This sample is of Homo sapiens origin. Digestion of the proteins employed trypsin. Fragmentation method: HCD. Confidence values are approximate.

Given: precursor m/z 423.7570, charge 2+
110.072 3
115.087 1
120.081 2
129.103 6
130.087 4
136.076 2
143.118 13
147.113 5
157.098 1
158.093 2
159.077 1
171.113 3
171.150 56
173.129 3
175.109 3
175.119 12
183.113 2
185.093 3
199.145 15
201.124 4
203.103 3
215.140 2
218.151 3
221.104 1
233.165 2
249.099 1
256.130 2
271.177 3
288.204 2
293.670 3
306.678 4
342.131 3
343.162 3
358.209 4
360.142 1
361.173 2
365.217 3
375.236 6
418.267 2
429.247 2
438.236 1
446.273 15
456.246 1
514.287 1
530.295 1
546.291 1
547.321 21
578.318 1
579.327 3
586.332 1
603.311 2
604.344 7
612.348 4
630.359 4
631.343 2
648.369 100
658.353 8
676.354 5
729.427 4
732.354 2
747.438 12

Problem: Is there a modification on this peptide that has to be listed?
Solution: No modifications to list.

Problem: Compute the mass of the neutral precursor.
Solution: 845.499 Da = 2 × (m/z − 1.00728).

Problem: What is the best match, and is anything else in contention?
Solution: VVTTASIR - 99%

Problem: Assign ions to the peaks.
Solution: 648.369 y(6); 171.150 a(2); 547.321 y(5); 199.145 b(2); 446.273 y(4); 747.438 y(7); 175.119 y(1); 375.236 y(3); 630.359 y(6)-18; 201.124 internal-VT; 729.427 y(7)-18; 358.209 y(3)-17; 271.177 y(2)-17; 173.129 internal-VT-28; 365.217 y(7)-18^2; 185.093 internal-TT-18; 203.103 internal-TT; 175.109 internal-TT-28; 429.247 y(4)-17; 288.204 y(2); 631.343 y(6)-17; 158.093 y(1)-17; 361.173 internal-TTAS; 183.113 internal-VT-18; 530.295 y(5)-17; 159.077 internal-AS

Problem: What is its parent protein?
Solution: LIM domain-binding protein 3 (LDB3, O75112), residues 397 to 404.

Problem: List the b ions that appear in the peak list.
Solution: b2.